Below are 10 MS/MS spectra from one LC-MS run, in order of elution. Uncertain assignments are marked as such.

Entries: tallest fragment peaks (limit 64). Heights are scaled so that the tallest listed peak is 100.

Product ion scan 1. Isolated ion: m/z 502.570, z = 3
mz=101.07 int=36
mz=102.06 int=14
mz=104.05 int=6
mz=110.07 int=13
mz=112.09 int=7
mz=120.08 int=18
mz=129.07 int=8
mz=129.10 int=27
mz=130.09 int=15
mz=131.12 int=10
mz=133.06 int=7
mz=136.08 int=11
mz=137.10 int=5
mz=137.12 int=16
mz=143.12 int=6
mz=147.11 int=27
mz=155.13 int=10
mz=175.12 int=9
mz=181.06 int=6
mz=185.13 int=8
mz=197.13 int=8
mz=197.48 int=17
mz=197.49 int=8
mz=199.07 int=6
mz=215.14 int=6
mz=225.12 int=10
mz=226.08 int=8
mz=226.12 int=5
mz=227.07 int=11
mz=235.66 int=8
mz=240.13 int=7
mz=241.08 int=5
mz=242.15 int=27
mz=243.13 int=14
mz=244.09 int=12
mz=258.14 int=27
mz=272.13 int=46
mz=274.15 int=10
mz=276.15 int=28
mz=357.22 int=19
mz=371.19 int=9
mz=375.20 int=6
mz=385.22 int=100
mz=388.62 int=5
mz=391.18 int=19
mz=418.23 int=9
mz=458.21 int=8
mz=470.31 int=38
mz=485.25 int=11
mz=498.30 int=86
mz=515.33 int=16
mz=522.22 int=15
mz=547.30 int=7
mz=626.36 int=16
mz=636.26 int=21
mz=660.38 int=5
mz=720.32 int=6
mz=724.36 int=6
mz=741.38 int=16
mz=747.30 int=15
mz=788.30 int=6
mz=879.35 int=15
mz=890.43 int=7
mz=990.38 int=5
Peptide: RDLIQDQNMDEK at M+1 (90%)
PTMs: none; Protein match: Pinin (PNN, Q9H307); Measured neutral mass: 1504.688 Da (M+1 peak)
Identified fragments:
101.07 → imm Q
102.06 → imm E
104.05 → imm M
112.09 → imm R-NH3
129.10 → y1-H2O
130.09 → y1-NH3
147.11 → y1
242.15 → int IQ
244.09 → int QD
258.14 → y2-H2O
272.13 → b2
276.15 → y2
357.22 → a3
385.22 → b3
391.18 → y3
470.31 → a4
498.30 → b4
522.22 → y4
626.36 → b5
636.26 → y5
724.36 → b6-NH3
741.38 → b6
747.30 → y6-NH3
879.35 → y7
990.38 → y8-NH3

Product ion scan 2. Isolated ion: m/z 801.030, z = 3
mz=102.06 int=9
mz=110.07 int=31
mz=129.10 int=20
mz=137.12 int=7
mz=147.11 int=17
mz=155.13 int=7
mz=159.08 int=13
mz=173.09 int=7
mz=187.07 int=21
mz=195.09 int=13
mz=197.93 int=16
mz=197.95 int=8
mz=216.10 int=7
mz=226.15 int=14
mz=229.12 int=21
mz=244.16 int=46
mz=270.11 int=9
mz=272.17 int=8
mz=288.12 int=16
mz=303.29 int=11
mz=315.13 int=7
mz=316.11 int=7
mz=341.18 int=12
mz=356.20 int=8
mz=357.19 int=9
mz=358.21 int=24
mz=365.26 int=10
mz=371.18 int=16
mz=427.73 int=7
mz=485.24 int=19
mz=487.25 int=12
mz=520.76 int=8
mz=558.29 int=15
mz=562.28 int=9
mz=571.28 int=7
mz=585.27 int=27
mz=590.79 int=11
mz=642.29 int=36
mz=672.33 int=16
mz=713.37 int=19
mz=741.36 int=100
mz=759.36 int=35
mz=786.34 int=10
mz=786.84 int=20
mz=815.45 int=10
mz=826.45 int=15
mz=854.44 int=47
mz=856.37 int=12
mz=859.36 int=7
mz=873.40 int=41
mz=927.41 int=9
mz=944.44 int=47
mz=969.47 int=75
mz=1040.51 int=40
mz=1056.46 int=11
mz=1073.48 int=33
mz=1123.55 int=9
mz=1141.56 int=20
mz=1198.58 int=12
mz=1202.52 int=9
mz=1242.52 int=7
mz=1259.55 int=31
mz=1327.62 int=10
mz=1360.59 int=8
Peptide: RAQGGDGVLDATGEEANSNAENPK at M+1 (90%)
PTMs: none; Protein match: Putative ATP-dependent RNA helicase DHX57 (DHX57, Q6P158); Measured neutral mass: 2400.068 Da (M+1 peak)
Identified fragments:
102.06 → imm E
129.10 → y1-H2O
147.11 → y1
159.08 → int TG
173.09 → int AT
187.07 → int DA
226.15 → y2-H2O
229.12 → int LD
244.16 → y2
270.11 → int DAT-H2O
288.12 → int DAT
315.13 → int EAN
316.11 → int GEE
341.18 → y3-NH3
356.20 → b3
358.21 → y3
371.18 → b8^2+
427.73 → b9^2+
485.24 → b10^2+
487.25 → y4
520.76 → b11^2+
558.29 → y5
562.28 → b12-H2O^2+
571.28 → b12^2+
585.27 → b6
590.79 → b13-H2O^2+
642.29 → b7
672.33 → y6
713.37 → a8
741.36 → b8
759.36 → y7
826.45 → a9
854.44 → b9
856.37 → y8-NH3
873.40 → y8
927.41 → y9-NH3
944.44 → y9
969.47 → b10
1040.51 → b11
1056.46 → y10-NH3
1073.48 → y10
1123.55 → b12-H2O
1141.56 → b12
1198.58 → b13
1202.52 → y11
1242.52 → y12-NH3
1259.55 → y12
1327.62 → b14
1360.59 → y13

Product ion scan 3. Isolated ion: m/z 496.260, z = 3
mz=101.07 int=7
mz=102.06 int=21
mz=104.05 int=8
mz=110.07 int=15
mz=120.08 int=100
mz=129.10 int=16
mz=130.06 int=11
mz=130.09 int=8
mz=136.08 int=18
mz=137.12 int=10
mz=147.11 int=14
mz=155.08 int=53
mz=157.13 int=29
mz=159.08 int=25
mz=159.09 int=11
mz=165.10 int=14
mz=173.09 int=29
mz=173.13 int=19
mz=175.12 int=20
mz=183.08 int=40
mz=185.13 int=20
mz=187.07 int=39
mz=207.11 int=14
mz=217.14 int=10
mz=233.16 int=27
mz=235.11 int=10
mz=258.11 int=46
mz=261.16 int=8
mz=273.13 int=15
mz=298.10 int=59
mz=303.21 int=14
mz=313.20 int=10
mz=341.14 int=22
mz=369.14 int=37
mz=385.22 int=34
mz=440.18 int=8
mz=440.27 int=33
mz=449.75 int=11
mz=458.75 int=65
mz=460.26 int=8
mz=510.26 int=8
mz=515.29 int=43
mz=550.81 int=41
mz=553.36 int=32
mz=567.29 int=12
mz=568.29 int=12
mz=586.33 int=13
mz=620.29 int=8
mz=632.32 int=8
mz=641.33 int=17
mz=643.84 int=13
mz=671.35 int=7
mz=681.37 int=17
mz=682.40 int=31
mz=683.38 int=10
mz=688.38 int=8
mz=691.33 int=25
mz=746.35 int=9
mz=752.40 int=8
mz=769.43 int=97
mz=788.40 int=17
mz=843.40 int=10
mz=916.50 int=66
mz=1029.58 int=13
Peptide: EADAALFSELHRK (99%)
PTMs: none; Protein match: Gamma-tubulin complex component 3 (TUBGCP3, Q96CW5); Measured neutral mass: 1485.758 Da
Identified fragments:
102.06 → a1
110.07 → imm H
120.08 → imm F
129.10 → y1-H2O
130.09 → y1-NH3
147.11 → y1
157.13 → int AL-CO
159.08 → int AD-CO
173.09 → a2
183.08 → b2-H2O
185.13 → int AL
187.07 → int AD
207.11 → int FS-CO
233.16 → int LF-CO
235.11 → int FS
258.11 → int ADA
261.16 → int LF
298.10 → b3-H2O
303.21 → y2
369.14 → b4-H2O
385.22 → y6^2+
440.18 → b5-H2O
440.27 → y3
449.75 → y7-H2O^2+
458.75 → y7^2+
515.29 → y8^2+
550.81 → y9^2+
553.36 → y4
586.33 → y10^2+
643.84 → y11^2+
682.40 → y5
752.40 → y6-NH3
769.43 → y6
916.50 → y7
1029.58 → y8

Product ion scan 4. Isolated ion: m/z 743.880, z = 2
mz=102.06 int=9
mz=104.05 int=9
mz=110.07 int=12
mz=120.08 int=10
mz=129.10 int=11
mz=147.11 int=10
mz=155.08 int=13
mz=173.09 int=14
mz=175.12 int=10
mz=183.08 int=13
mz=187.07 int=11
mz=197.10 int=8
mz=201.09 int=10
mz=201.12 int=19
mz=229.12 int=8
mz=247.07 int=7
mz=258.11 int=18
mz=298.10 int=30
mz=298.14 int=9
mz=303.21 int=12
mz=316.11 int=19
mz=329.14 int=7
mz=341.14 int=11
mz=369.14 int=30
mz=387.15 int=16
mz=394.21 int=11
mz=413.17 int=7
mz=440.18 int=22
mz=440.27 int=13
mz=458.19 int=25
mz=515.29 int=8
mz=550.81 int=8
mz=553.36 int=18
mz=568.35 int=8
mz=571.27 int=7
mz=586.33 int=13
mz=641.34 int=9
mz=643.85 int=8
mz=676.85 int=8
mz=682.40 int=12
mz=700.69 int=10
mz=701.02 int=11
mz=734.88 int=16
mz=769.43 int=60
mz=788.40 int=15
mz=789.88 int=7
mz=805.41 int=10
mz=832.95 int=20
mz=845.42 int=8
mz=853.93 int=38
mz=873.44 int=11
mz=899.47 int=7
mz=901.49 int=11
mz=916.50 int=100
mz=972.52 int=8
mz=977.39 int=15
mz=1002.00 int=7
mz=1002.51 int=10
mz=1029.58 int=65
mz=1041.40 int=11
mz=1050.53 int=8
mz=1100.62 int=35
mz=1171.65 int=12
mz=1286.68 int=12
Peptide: EADAALFSELHRK (90%)
PTMs: none; Protein match: Gamma-tubulin complex component 3 (TUBGCP3, Q96CW5); Measured neutral mass: 1485.745 Da
Identified fragments:
102.06 → a1
110.07 → imm H
120.08 → imm F
129.10 → y1-H2O
147.11 → y1
173.09 → a2
183.08 → b2-H2O
187.07 → int AD
201.09 → b2
258.11 → int ADA
298.10 → b3-H2O
303.21 → y2
316.11 → b3
329.14 → int ADAA
369.14 → b4-H2O
387.15 → b4
440.18 → b5-H2O
440.27 → y3
458.19 → b5
515.29 → y8^2+
550.81 → y9^2+
553.36 → y4
571.27 → b6
586.33 → y10^2+
643.85 → y11^2+
682.40 → y5
734.88 → parent-H2O^2+
769.43 → y6
899.47 → y7-NH3
916.50 → y7
1029.58 → y8
1100.62 → y9
1171.65 → y10
1286.68 → y11

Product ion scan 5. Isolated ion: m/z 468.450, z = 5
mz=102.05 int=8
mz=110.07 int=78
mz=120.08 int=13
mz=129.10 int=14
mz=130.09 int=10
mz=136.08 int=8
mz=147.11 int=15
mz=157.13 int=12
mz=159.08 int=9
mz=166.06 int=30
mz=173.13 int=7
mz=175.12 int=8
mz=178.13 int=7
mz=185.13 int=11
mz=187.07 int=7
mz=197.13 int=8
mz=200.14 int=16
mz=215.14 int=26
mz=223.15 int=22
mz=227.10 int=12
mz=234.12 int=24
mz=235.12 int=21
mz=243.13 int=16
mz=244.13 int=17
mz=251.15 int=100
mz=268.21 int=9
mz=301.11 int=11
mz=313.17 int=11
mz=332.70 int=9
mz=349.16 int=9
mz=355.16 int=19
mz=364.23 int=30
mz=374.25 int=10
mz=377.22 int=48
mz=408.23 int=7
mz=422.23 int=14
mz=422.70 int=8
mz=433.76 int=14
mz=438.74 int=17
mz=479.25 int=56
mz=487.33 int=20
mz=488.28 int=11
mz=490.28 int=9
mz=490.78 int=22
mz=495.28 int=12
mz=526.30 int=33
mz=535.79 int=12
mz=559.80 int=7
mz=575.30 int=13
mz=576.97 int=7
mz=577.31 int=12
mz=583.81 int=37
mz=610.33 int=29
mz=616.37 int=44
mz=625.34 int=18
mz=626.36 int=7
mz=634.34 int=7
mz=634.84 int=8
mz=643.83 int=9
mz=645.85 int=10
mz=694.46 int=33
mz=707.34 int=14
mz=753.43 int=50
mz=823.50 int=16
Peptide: LHLGSTPHNLTDANIHELARK at M+1 (75%); alternatively LHLGSTPHN[Deamidated]LTDANIHELARK (10%)
A deamidated peptide is hard to tell from a heavier isotope of the unmodified one.
Protein match: Vacuolar protein sorting-associated protein 4A (VPS4A, Q9UN37); Measured neutral mass: 2337.214 Da (M+1 peak)
Identified fragments (best match):
102.05 → imm E
110.07 → imm H
129.10 → y1-H2O
130.09 → y1-NH3
147.11 → y1
157.13 → int LA-CO
159.08 → int DA-CO
185.13 → int LA
187.07 → int DA
197.13 → int LT-H2O
215.14 → int LT
223.15 → a2
235.12 → int PH
243.13 → int EL
251.15 → b2
301.11 → int DAN
349.16 → int PHN
364.23 → b3
374.25 → y3
377.22 → y6^2+
422.23 → b8^2+
433.76 → y7^2+
479.25 → b9^2+
487.33 → y4
490.28 → b5-H2O
490.78 → y8^2+
526.30 → y9^2+
535.79 → b10^2+
575.30 → y10-NH3^2+
576.97 → y15^3+
577.31 → b11-H2O^2+
583.81 → y10^2+
616.37 → y5
625.34 → y11-H2O^2+
634.34 → y11^2+
634.84 → y11^2+ iso1
643.83 → b12^2+
753.43 → y6

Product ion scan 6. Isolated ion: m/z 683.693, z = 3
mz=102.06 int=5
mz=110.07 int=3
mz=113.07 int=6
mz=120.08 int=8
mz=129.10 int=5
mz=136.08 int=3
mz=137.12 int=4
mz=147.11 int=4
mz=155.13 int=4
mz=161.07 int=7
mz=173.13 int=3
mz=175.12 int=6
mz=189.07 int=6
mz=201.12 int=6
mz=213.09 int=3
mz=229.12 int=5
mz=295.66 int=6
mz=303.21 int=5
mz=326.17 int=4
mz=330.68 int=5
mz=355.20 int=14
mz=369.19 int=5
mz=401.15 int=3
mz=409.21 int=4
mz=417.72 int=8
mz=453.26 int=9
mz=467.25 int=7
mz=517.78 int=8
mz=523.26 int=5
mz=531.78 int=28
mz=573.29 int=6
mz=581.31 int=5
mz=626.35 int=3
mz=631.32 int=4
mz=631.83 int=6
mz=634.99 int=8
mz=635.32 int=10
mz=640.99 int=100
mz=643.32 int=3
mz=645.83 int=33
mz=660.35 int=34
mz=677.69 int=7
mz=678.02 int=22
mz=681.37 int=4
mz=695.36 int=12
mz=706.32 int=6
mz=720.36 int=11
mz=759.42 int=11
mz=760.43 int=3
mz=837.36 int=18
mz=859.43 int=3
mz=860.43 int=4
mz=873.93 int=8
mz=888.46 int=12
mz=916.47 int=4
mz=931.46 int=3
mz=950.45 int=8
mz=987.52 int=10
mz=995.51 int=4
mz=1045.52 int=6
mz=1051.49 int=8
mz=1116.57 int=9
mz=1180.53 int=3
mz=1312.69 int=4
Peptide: RRYNFPVEVEVPMERK (99%)
PTMs: none; Protein match: DNA-dependent protein kinase catalytic subunit (PRKDC, P78527); Measured neutral mass: 2048.057 Da
Identified fragments:
102.06 → imm E
120.08 → imm F
129.10 → y1-H2O
136.08 → imm Y
147.11 → y1
201.12 → int VE-CO
229.12 → int VE
295.66 → b4^2+
303.21 → y2
326.17 → int PVE
330.68 → y5^2+
369.19 → b5^2+
409.21 → b6-NH3^2+
417.72 → b6^2+
467.25 → b7^2+
523.26 → b8-NH3^2+
531.78 → b8^2+
573.29 → b4-NH3
581.31 → b9^2+
643.32 → y5-NH3
645.83 → b10^2+
660.35 → y5
677.69 → parent-H2O^3+
678.02 → parent-NH3^3+
695.36 → b11^2+
720.36 → b5-NH3
759.42 → y6
873.93 → b14^2+
888.46 → y7
916.47 → b7-NH3
987.52 → y8
1045.52 → b8-NH3
1116.57 → y9
1312.69 → y11

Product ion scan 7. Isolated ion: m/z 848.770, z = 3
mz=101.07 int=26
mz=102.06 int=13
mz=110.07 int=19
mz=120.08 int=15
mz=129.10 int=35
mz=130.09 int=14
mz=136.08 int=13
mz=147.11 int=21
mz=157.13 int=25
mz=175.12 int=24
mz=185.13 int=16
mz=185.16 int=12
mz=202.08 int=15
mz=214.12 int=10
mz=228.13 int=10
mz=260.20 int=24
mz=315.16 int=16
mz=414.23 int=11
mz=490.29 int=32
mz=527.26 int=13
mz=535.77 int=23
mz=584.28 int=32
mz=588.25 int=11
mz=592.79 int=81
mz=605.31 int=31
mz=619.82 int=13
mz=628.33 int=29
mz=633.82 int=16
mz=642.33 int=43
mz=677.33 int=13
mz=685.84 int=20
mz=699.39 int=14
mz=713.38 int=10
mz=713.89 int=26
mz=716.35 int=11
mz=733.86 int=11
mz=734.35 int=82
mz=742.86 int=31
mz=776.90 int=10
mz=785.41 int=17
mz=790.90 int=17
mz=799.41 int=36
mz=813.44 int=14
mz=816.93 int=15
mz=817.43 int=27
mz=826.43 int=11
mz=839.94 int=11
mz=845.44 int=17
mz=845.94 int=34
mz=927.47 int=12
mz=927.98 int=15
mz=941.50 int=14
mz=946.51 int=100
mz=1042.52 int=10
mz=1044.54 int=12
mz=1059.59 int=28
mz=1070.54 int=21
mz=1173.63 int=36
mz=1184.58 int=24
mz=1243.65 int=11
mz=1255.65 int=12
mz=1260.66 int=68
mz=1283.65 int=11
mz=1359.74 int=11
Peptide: KWRVENQENVSNLVIEDTELK at M+1 (90%)
PTMs: none; Protein match: Adenylyl cyclase-associated protein 1 (CAP1, Q01518); Measured neutral mass: 2543.288 Da (M+1 peak)
Identified fragments:
101.07 → imm Q
102.06 → imm E
129.10 → y1-H2O
130.09 → y1-NH3
147.11 → y1
202.08 → int SN
214.12 → int NV
228.13 → int NL
260.20 → y2
315.16 → int SNL
414.23 → int VSNL
490.29 → y4
527.26 → b8-NH3^2+
535.77 → b8^2+
584.28 → b9-NH3^2+
592.79 → b9^2+
605.31 → y5
633.82 → b10-NH3^2+
642.33 → b10^2+
677.33 → b11-NH3^2+
685.84 → b11^2+
699.39 → b5
716.35 → y6-H2O
733.86 → b12-H2O^2+
734.35 → y6
742.86 → b12^2+
790.90 → b13-NH3^2+
799.41 → b13^2+
813.44 → b6
839.94 → b14-H2O^2+
941.50 → b7
946.51 → y8
1059.59 → y9
1070.54 → b8
1173.63 → y10
1184.58 → b9
1243.65 → y11-NH3
1255.65 → a10
1260.66 → y11
1283.65 → b10
1359.74 → y12

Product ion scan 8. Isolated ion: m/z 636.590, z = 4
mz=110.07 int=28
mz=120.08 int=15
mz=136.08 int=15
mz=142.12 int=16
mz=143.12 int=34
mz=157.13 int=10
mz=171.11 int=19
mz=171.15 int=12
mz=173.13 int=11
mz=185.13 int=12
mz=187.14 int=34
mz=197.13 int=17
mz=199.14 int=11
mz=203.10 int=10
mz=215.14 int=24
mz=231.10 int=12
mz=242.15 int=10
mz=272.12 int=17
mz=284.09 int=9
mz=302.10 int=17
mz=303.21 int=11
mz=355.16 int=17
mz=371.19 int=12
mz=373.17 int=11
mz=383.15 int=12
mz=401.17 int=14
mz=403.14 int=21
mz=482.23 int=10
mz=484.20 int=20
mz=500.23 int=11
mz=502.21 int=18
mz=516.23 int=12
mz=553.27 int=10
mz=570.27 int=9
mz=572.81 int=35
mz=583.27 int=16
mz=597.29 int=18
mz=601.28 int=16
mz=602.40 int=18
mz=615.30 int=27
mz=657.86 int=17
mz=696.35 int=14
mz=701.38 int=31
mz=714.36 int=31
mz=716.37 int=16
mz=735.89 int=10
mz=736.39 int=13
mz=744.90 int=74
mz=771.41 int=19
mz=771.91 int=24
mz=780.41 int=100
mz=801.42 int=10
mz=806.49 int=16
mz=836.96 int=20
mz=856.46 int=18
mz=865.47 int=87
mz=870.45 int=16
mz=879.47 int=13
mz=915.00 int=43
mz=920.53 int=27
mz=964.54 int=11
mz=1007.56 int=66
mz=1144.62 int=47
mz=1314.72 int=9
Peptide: ITEGDVVVGIASSGLHSNGFSLVRK at M+1 (90%)
PTMs: none; Protein match: Trifunctional purine biosynthetic protein adenosine-3 (GART, P22102); Measured neutral mass: 2542.331 Da (M+1 peak)
Identified fragments:
110.07 → imm H
120.08 → imm F
143.12 → int GI-CO
157.13 → int IA-CO
171.11 → int GI
171.15 → int VV-CO
185.13 → int IA
187.14 → a2
197.13 → b2-H2O
199.14 → int VV
203.10 → int TE-CO
215.14 → b2
231.10 → int TE
242.15 → int GIA
272.12 → int GDV
284.09 → int EGD-H2O
302.10 → int EGD
303.21 → y2
371.19 → int GDVV
401.17 → int EGDV
403.14 → int TEGD
516.23 → b5
572.81 → y10^2+
597.29 → b6-H2O
602.40 → y5
615.30 → b6
657.86 → y12^2+
696.35 → b7-H2O
701.38 → y13^2+
714.36 → b7
735.89 → y14-H2O^2+
736.39 → y14-NH3^2+
744.90 → y14^2+
771.41 → y15-H2O^2+
771.91 → y15-NH3^2+
780.41 → y15^2+
806.49 → y7
836.96 → y16^2+
856.46 → y17-H2O^2+
865.47 → y17^2+
870.45 → b9
915.00 → y18^2+
920.53 → y8
964.54 → y19^2+
1007.56 → y9
1144.62 → y10
1314.72 → y12

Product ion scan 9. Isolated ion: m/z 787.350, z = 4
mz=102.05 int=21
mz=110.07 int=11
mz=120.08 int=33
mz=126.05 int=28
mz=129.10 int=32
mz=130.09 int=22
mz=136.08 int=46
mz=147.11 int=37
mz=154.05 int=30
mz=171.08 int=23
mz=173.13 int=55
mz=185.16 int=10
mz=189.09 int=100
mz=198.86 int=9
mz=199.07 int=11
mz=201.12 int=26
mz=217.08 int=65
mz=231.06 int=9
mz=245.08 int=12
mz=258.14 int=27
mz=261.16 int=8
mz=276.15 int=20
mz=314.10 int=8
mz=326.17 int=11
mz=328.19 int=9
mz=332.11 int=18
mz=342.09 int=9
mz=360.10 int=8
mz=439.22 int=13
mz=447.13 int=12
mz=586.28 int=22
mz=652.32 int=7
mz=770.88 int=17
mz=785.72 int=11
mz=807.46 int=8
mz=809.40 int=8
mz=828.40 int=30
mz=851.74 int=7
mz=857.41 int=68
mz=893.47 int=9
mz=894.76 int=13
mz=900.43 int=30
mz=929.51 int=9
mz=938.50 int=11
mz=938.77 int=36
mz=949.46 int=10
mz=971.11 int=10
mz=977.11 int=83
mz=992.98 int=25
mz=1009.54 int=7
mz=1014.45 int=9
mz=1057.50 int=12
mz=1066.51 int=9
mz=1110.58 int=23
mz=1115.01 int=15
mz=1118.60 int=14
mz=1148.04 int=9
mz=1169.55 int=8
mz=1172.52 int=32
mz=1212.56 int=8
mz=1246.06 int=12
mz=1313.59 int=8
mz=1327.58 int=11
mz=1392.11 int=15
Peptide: SEDDESGAGELTREELRQIAEEDFYEK at M+1 (60%); alternatively SEDDESGAGELTREELRQ[Deamidated]IAEEDFYEK (30%)
A deamidated peptide is hard to tell from a heavier isotope of the unmodified one.
Protein match: DNA replication licensing factor MCM7 (MCM7, P33993); Measured neutral mass: 3145.371 Da (M+1 peak)
Identified fragments (best match):
102.05 → imm E
120.08 → imm F
129.10 → y1-H2O
130.09 → y1-NH3
136.08 → imm Y
147.11 → y1
189.09 → a2
199.07 → b2-H2O
217.08 → b2
231.06 → int DD
245.08 → int ED
258.14 → y2-H2O
276.15 → y2
314.10 → b3-H2O
332.11 → b3
342.09 → int EDD-H2O
360.10 → int EDD
439.22 → y3
447.13 → b4
586.28 → y4
652.32 → y15^3+
770.88 → y12^2+
785.72 → y19^3+
809.40 → y20^3+
828.40 → y21^3+
857.41 → y22^3+
900.43 → y23^3+
938.77 → y24^3+
977.11 → y25^3+
1169.55 → y19-NH3^2+

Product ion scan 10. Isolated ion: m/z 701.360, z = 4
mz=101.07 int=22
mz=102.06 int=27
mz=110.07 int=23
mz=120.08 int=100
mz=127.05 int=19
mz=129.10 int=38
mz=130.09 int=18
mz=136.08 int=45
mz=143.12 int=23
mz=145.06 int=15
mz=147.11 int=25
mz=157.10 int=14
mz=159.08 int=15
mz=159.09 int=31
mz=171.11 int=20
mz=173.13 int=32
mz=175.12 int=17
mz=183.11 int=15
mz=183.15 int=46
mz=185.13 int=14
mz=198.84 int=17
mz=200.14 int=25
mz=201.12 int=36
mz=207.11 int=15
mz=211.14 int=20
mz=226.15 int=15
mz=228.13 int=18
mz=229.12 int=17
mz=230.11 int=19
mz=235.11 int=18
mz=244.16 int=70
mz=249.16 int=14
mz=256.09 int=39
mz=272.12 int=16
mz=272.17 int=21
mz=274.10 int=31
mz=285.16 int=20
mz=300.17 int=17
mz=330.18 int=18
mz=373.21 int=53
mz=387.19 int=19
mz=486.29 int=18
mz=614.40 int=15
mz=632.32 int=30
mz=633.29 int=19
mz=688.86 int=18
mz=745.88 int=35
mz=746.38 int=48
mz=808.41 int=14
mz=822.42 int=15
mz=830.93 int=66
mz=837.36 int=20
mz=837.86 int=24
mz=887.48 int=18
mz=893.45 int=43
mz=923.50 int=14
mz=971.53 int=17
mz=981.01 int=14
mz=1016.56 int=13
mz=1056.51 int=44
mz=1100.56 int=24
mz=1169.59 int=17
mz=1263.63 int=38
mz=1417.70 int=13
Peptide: GSELWLGVDALGLNIYEQNDRLTPK at M+1 (60%); alternatively GSELWLGVDALGLN[Deamidated]IYEQNDRLTPK (30%)
A deamidated peptide is hard to tell from a heavier isotope of the unmodified one.
Protein match: Moesin (MSN, P26038); Measured neutral mass: 2801.411 Da (M+1 peak)
Identified fragments (best match):
101.07 → imm Q
102.06 → imm E
127.05 → b2-H2O
129.10 → y1-H2O
130.09 → y1-NH3
136.08 → imm Y
145.06 → b2
147.11 → y1
159.09 → imm W
226.15 → y2-H2O
244.16 → y2
256.09 → b3-H2O
272.12 → int GVD
274.10 → b3
285.16 → int GLN
387.19 → b4
614.40 → y5
632.32 → y10^2+
688.86 → y11^2+
745.88 → y12^2+
746.38 → y12^2+ iso1
822.42 → y14-NH3^2+
830.93 → y14^2+
887.48 → y15^2+
971.53 → y8
1100.56 → y9
1263.63 → y10

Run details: The specimen is from Homo sapiens. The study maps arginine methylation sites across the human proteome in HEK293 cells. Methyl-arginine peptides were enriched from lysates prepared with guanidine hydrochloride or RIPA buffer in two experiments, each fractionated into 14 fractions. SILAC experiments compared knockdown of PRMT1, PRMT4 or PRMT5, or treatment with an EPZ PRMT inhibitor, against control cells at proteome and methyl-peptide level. Recorded for this sample: strain: HEK293; material: cells; extract: total proteome; method: SILAC labelling; fraction: 06. Protease for the digest: trypsin. The experiment used HCD for fragmentation.